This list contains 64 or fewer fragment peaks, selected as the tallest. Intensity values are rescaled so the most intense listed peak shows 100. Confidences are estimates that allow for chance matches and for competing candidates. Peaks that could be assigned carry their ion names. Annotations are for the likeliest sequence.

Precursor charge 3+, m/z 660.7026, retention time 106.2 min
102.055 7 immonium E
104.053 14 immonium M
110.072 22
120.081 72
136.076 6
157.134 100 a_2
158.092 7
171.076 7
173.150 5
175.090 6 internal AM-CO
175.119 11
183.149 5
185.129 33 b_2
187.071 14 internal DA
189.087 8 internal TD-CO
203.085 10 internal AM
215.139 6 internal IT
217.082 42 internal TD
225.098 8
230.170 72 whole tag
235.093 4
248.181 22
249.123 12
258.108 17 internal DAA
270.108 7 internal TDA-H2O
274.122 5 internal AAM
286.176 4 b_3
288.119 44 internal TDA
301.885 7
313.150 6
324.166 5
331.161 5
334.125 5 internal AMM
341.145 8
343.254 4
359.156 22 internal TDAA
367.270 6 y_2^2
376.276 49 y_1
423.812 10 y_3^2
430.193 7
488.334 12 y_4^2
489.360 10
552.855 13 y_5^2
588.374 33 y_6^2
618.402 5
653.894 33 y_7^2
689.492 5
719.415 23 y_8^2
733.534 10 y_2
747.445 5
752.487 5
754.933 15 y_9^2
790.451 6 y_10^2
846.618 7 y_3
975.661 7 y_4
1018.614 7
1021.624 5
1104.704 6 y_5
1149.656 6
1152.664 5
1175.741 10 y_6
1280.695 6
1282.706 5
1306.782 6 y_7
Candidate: AITDAAMMAEELK[TMT6plex]K[TMT6plex] (very strong)
Modified residues: a TMT 6/10/11-plex tag on K13 and a TMT 6/10/11-plex tag on K14 | Elemental formula: C80[13C]8H152N18[15N]2O26S2 | Precursor mass error: +1.1 ppm | Share of listed intensity explained: 70% | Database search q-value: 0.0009

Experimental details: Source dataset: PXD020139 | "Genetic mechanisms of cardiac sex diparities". The sample was sourced from Mus musculus. Sample details: material: heart; mixed conditions: sexes and strains or genotypes in one TMT set; fraction: 3. Protease used: trypsin. Instrument: Q Exactive HF, HCD.